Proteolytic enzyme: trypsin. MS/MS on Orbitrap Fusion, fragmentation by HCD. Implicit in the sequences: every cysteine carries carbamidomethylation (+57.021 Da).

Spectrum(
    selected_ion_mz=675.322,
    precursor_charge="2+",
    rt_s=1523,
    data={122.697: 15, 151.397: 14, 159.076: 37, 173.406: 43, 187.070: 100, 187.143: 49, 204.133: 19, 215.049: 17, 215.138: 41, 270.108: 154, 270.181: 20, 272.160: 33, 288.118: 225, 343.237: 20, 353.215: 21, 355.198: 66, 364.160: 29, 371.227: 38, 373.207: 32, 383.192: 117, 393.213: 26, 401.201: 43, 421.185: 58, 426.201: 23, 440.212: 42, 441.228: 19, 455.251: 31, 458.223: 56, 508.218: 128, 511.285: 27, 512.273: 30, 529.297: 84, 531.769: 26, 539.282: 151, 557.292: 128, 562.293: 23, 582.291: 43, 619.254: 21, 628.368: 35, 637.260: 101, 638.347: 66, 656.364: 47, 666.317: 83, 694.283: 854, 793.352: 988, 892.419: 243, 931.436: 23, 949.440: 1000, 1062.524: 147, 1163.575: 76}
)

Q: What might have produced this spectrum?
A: GETLGVVGESGCGK
Estimated confidence: 99%

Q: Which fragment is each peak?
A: {"y10": 949.440, "y8": 793.352, "y7": 694.283, "y9": 892.419, "b3": 288.118, "b3-H2O": 270.108, "b6-H2O": 539.282, "y11": 1062.524, "y5": 508.218, "b6": 557.292, "b4-H2O": 383.192, "y6": 637.260, "b2": 187.070, "a6": 529.297, "precursor-H2O(2+)": 666.317, "y12": 1163.575, "b7-H2O": 638.347, "y4": 421.185, "b5": 458.223, "internal TL-CO": 187.143, "b7": 656.364, "y12(2+)": 582.291, "b4": 401.201, "b5-H2O": 440.212, "internal TL": 215.138, "internal TLGV": 371.227, "a2": 159.076, "a7": 628.368, "internal TLG": 272.160, "a4": 373.207, "y3": 364.160, "y11(2+)": 531.769, "y10-H2O": 931.436, "y6-H2O": 619.254, "internal LGV": 270.181, "y2": 204.133}

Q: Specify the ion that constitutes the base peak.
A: m/z 949.440 represents y10, namely the last 10 residues (GVVGESGCGK), charge 1+.

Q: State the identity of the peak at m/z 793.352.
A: The ion at m/z 793.352 is y8, corresponding to the last 8 residues (VGESGCGK), charge 1+.

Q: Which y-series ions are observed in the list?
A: y2, y3, y4, y5, y6, y7, y8, y9, y10, y11 and y12.

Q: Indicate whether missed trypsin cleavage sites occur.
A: It has none.